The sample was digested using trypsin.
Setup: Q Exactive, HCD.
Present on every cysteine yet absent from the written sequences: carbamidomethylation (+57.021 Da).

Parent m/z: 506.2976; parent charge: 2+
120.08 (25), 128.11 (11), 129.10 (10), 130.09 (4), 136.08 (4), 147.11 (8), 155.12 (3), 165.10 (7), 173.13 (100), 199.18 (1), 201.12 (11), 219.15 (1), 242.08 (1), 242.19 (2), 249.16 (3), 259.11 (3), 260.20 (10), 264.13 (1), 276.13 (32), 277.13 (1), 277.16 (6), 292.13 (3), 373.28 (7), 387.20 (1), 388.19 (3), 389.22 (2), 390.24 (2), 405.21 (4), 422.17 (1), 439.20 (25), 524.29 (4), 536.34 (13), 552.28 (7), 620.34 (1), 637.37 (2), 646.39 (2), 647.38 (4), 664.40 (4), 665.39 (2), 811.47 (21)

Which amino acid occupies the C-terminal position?
Lysine (K).

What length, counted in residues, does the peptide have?
Peptide length = 8 residues.

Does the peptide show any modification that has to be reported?
No, none.

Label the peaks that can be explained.
147.11  y(1) +K
260.20  y(2) +L
373.28  y(3) +L
536.34  y(4) +Y
664.40  y(5) +Q
811.47  y(6) +F
201.12  b(2) +TV
129.10  y(1)-H2O
130.09  y(1)-NH3
242.19  y(2)-H2O
647.38  y(5)-NH3
173.13  a(2)
264.13  internal QY-CO
276.13  internal FQ
292.13  internal QY
390.24  internal YLL
405.21  internal QYL
439.20  internal FQY
552.28  internal FQYL
120.08  immonium F
136.08  immonium Y

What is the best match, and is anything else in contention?
  TVFQYLLK, probability 0.99

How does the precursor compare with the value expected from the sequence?
The theoretical m/z is 506.2973, which gives an error of +0.6 ppm.

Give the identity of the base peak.
Peak m/z 173.13 -> a(2): the first 2 residues (TV), charge 1+, minus CO.

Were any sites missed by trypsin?
None were missed.